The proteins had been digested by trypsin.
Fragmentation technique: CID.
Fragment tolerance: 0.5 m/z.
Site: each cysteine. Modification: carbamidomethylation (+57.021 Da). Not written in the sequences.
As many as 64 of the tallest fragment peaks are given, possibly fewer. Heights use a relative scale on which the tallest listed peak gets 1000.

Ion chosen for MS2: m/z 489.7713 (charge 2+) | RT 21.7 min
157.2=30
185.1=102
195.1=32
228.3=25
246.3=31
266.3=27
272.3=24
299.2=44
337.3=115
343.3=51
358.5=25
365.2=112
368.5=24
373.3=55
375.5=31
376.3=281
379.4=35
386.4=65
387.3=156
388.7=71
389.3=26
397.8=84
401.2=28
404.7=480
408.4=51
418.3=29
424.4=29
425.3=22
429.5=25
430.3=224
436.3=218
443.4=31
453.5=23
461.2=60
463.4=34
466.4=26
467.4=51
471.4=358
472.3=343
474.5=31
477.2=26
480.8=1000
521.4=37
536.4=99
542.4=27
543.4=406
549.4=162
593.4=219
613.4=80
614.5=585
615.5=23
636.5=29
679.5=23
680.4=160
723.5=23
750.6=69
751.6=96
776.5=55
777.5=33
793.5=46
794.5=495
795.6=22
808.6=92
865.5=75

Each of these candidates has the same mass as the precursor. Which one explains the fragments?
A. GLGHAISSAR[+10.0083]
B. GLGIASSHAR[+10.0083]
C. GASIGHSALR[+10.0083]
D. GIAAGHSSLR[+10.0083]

A: GLGHAISSAR[+10.0083]. Matched b and y ions stand at 19 for A, 10 for B, 7 for C and 7 for D.

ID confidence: 99%
Ion assignments:
- 185.1: y_1+
- 228.3: b_3+
- 272.3: y_5++
- 337.3: a_4+
- 343.3: y_3+
- 365.2: b_4+
- 376.3: y_7++
- 397.8: b_9++
- 404.7: y_8++
- 418.3: b_5-H2O+
- 430.3: y_4+
- 436.3: b_5+
- 480.8: precursor-H2O++
- 521.4: a_6+
- 543.4: y_5+
- 549.4: b_6+
- 614.5: y_6+
- 615.5: y_6+ M+1
- 636.5: b_7+
- 723.5: b_8+
- 751.6: y_7+
- 776.5: b_9-H2O+
- 777.5: b_9-H2O+ M+1
- 794.5: b_9+
- 795.6: b_9+ M+1
- 808.6: y_8+